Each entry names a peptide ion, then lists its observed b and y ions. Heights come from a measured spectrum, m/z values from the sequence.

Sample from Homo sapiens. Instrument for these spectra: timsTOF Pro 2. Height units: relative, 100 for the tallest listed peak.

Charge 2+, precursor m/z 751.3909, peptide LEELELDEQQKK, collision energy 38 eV
243.134 = 73 <b2>; 372.177 = 100 <b3>;
403.266 = 59 <y3>; 485.261 = 31 <b4>;
531.325 = 41 <y4>; 614.303 = 58 <b5>;
660.367 = 51 <y5>; 727.387 = 31 <b6>;
775.394 = 85 <y6>; 842.414 = 39 <b7>;
888.479 = 38 <y7>; 1017.521 = 49 <y8>;
1130.605 = 42 <y9>; 1259.648 = 38 <y10>;
1388.690 = 6 <y11>

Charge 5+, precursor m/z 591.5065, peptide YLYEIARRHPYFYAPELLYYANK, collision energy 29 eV
261.156 = 46 <y2>; 277.155 = 29 <b2>;
332.193 = 52 <y3>; 495.256 = 52 <y4>;
533.296 = 11 <b8++>; 591.314 = 82 <y10++>;
658.320 = 100 <y5>; 731.883 = 59 <b11++>;
746.380 = 68 <y12++>; 771.404 = 50 <y6>;
805.417 = 30 <b12++>; 884.488 = 62 <y7>;
886.949 = 47 <b13++>; 909.483 = 51 <b7>;
922.468 = 42 <b14++>; 970.994 = 37 <b15++>;
1035.515 = 100 <b16++>; 1092.057 = 66 <b17++>

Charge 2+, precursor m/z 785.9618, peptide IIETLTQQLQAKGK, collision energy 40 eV
332.229 = 45 <y3>; 403.266 = 44 <y4>;
457.266 = 40 <b4>; 531.325 = 60 <y5>;
644.409 = 54 <y6>; 671.397 = 53 <b6>;
772.468 = 100 <y7>; 799.456 = 39 <b7>;
900.526 = 35 <y8>; 927.515 = 44 <b8>;
1001.574 = 47 <y9>; 1040.599 = 37 <b9>;
1114.658 = 52 <y10>; 1168.657 = 35 <b10>;
1215.706 = 41 <y11>; 1344.748 = 11 <y12>;
1424.811 = 30 <b13>; 1457.832 = 46 <y13>

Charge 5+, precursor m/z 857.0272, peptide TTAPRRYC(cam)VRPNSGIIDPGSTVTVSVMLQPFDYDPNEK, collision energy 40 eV
371.193 = 29 <b4>; 487.251 = 71 <y4>;
562.748 = 60 <y9++>; 602.278 = 38 <y5>;
626.778 = 46 <y10++>; 631.333 = 39 <b10++>;
748.840 = 65 <y12++>; 765.341 = 43 <y6>;
798.374 = 49 <y13++>; 880.368 = 42 <y7>;
979.505 = 63 <b17++>; 1027.437 = 12 <y8>;
1105.557 = 32 <b9>; 1124.490 = 100 <y9>;
1200.116 = 27 <b22++>; 1252.548 = 39 <y10>;
1365.632 = 40 <y11>; 1496.673 = 56 <y12>

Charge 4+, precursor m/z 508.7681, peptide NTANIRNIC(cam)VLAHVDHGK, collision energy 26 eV
341.193 = 49 <y3>; 346.677 = 49 <y6++>;
382.196 = 41 <y7++>; 438.738 = 100 <y8++>;
449.249 = 26 <b8++>; 488.272 = 71 <y9++>;
555.289 = 33 <y5>; 568.287 = 31 <y10++>;
692.347 = 30 <y6>; 739.388 = 42 <b13++>;
763.385 = 38 <y7>; 846.436 = 17 <b15++>;
876.469 = 18 <y8>; 975.537 = 18 <y9>

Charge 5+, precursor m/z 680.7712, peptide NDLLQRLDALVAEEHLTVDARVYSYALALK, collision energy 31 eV
331.234 = 37 <y3>; 343.161 = 66 <b3>;
444.318 = 47 <y4>; 456.245 = 62 <b4>;
484.762 = 65 <b8++>; 520.280 = 70 <b9++>;
584.304 = 37 <b5>; 626.356 = 46 <b11++>;
627.864 = 100 <y11++>; 765.451 = 28 <y7>;
785.435 = 77 <y14++>; 841.977 = 44 <y15++>;
910.507 = 53 <y16++>; 968.516 = 38 <b8>;
975.028 = 38 <y17++>; 1039.549 = 65 <y18++>;
1039.553 = 31 <b9>